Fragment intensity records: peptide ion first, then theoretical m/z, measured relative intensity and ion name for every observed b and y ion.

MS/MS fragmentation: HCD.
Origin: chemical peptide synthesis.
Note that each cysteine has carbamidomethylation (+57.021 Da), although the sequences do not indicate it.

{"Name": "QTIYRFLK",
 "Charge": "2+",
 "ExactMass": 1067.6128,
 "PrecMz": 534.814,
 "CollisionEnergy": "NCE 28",
 "ions": [[147.113, 60.0, "y1"], [230.114, 29.0, "b2"], [260.197, 15.0, "y2"], [343.198, 3.0, "b3"], [363.719, 8.0, "y5^2"], [407.265, 5.0, "y3"], [420.261, 12.0, "y6^2"], [461.761, 50.0, "b7^2"], [470.784, 19.0, "y7^2"], [563.366, 19.0, "y4"], [662.362, 4.0, "b5"], [726.430, 64.0, "y5"], [809.430, 9.0, "b6"], [839.514, 100.0, "y6"], [922.515, 47.0, "b7"], [940.561, 32.0, "y7"]]}

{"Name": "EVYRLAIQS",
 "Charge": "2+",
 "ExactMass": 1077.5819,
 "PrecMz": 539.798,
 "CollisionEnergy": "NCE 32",
 "ions": [[106.050, 18.0, "y1"], [229.118, 9.0, "b2"], [234.108, 21.0, "y2"], [366.706, 5.0, "b6^2"], [548.283, 13.0, "b4"], [661.367, 9.0, "b5"], [687.415, 9.0, "y6"], [732.404, 77.0, "b6"], [845.488, 100.0, "b7"], [850.478, 38.0, "y7"], [973.547, 7.0, "b8"]]}

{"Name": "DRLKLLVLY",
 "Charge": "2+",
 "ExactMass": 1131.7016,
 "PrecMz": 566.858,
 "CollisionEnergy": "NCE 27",
 "ions": [[182.081, 20.0, "y1"], [272.135, 2.0, "b2"], [295.165, 62.0, "y2"], [370.245, 11.0, "b6^2"], [385.219, 4.0, "b3"], [394.234, 3.0, "y3"], [419.779, 53.0, "b7^2"], [476.321, 100.0, "b8^2"], [509.345, 24.0, "y8^2"], [513.314, 9.0, "b4"], [626.398, 14.0, "b5"], [739.482, 39.0, "b6"], [838.551, 89.0, "b7"], [951.635, 11.0, "b8"]]}

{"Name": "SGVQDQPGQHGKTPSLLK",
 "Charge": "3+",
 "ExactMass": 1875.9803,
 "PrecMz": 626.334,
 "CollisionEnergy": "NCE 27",
 "ions": [[145.061, 4.0, "b2"], [147.113, 4.0, "y1"], [244.129, 16.0, "b3"], [260.197, 3.0, "y2"], [372.188, 5.0, "b4"], [487.215, 8.0, "b5"], [490.798, 4.0, "y9^2"], [554.827, 1.0, "y10^2"], [557.366, 3.0, "y5"], [583.338, 7.0, "y11^2"], [615.273, 4.0, "b6"], [631.864, 100.0, "y12^2"], [658.413, 3.0, "y6"], [695.894, 16.0, "y13^2"], [753.407, 88.0, "y14^2"], [817.436, 88.0, "y15^2"], [843.530, 5.0, "y8"], [865.945, 2.0, "b17^2"], [866.971, 8.0, "y16^2"], [895.481, 2.0, "y17^2"], [980.589, 4.0, "y9"], [1262.722, 4.0, "y12"]]}

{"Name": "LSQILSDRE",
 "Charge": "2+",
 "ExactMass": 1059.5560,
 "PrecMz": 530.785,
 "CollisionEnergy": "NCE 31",
 "ions": [[201.123, 10.0, "b2"], [304.162, 12.0, "y2"], [310.156, 4.0, "y5^2"], [329.182, 21.0, "b3"], [419.188, 9.0, "y3"], [442.266, 9.0, "b4"], [506.221, 59.0, "y4"], [619.305, 100.0, "y5"], [732.389, 66.0, "y6"], [860.447, 28.0, "y7"], [947.479, 33.0, "y8"]]}

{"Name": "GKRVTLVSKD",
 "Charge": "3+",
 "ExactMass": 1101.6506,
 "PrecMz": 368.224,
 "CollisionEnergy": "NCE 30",
 "ions": [[134.045, 41.0, "y1"], [171.616, 6.0, "b3^2"], [186.124, 4.0, "b2"], [221.150, 3.0, "b4^2"], [224.624, 7.0, "y4^2"], [262.140, 62.0, "y2"], [271.674, 9.0, "b5^2"], [328.216, 21.0, "b6^2"], [342.225, 26.0, "b3"], [349.172, 100.0, "y3"], [377.750, 8.0, "b7^2"], [421.266, 4.0, "b8^2"], [441.293, 18.0, "b4"], [448.240, 75.0, "y4"], [459.274, 11.0, "y8^2"], [542.341, 37.0, "b5"], [561.324, 18.0, "y5"], [655.425, 38.0, "b6"], [754.493, 11.0, "b7"], [841.525, 4.0, "b8"]]}

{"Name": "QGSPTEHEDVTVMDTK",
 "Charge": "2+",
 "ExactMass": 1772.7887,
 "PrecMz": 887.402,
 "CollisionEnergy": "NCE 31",
 "ions": [[147.113, 22.0, "y1"], [186.087, 5.0, "b2"], [248.160, 100.0, "y2"], [273.119, 11.0, "b3"], [363.187, 37.0, "y3"], [494.228, 39.0, "y4"], [587.774, 6.0, "y10^2"], [593.296, 13.0, "y5"], [694.344, 20.0, "y6"], [751.346, 67.0, "y13^2"], [793.412, 14.0, "y7"], [794.862, 18.0, "y14^2"], [823.372, 5.0, "y15^2"], [908.439, 16.0, "y8"], [1037.482, 16.0, "y9"], [1174.541, 27.0, "y10"], [1303.583, 5.0, "y11"], [1501.684, 6.0, "y13"]]}

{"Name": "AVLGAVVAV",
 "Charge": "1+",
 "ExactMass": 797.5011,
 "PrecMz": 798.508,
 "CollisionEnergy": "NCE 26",
 "ions": [[171.113, 3.0, "b2"], [189.123, 2.0, "y2"], [284.197, 2.0, "b3"], [288.192, 2.0, "y3"], [341.218, 18.0, "b4"], [387.260, 3.0, "y4"], [412.255, 57.0, "b5"], [511.324, 100.0, "b6"], [515.319, 1.0, "y6"], [610.392, 42.0, "b7"], [628.403, 4.0, "y7"], [681.429, 21.0, "b8"]]}

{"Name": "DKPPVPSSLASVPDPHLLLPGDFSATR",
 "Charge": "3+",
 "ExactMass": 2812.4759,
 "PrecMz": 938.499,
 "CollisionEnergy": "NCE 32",
 "ions": [[175.119, 3.0, "y1"], [244.129, 3.0, "b2"], [341.182, 3.0, "b3"], [537.303, 10.0, "b5"], [581.304, 19.0, "y5"], [663.862, 7.0, "y12^2"], [696.331, 2.0, "y6"], [712.388, 43.0, "y13^2"], [721.388, 1.0, "b7"], [753.353, 3.0, "y7"], [812.920, 8.0, "b16^2"], [818.428, 8.0, "y15^2"], [850.405, 100.0, "y8"], [869.462, 7.0, "b17^2"], [921.504, 2.0, "b9"], [926.004, 6.0, "b18^2"], [963.489, 30.0, "y9"], [982.546, 2.0, "b19^2"], [992.541, 2.0, "b10"], [1076.573, 40.0, "y10"], [1079.573, 2.0, "b11"], [1139.097, 10.0, "y22^2"], [1178.642, 7.0, "b12"], [1189.658, 26.0, "y11"], [1237.158, 2.0, "y24^2"], [1275.694, 2.0, "b13"], [1285.684, 4.0, "y25^2"], [1326.716, 2.0, "y12"], [1390.721, 27.0, "b14"], [1423.769, 12.0, "y13"], [1635.849, 7.0, "y15"]]}

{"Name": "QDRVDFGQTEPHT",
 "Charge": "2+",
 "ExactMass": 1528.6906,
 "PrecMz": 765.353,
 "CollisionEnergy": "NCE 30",
 "ions": [[257.124, 13.7, "y2"], [354.177, 100.0, "y3"], [400.194, 4.2, "b3"], [473.723, 4.2, "b8^2"], [483.220, 4.2, "y4"], [499.262, 3.2, "b4"], [524.246, 5.3, "b9^2"], [584.267, 5.3, "y5"], [588.768, 3.2, "b10^2"], [614.289, 30.5, "b5"], [637.294, 3.2, "b11^2"], [643.810, 12.6, "y11^2"], [705.823, 35.8, "b12^2"], [761.358, 5.3, "b6"], [769.348, 4.2, "y7"], [818.379, 3.2, "b7"], [916.416, 9.5, "y8"], [946.438, 11.6, "b8"], [1031.443, 4.2, "y9"], [1047.485, 7.4, "b9"], [1130.511, 3.2, "y10"], [1176.528, 98.9, "b10"], [1273.581, 5.3, "b11"]]}

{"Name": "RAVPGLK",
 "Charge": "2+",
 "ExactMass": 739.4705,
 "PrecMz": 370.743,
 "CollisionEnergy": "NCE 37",
 "ions": [[147.113, 37.0, "y1"], [212.637, 1.0, "b4^2"], [228.146, 9.0, "b2"], [260.197, 5.0, "y2"], [317.218, 4.0, "y3"], [327.214, 37.0, "b3"], [414.271, 6.0, "y4"], [424.267, 5.0, "b4"], [481.288, 100.0, "b5"], [594.372, 7.0, "b6"]]}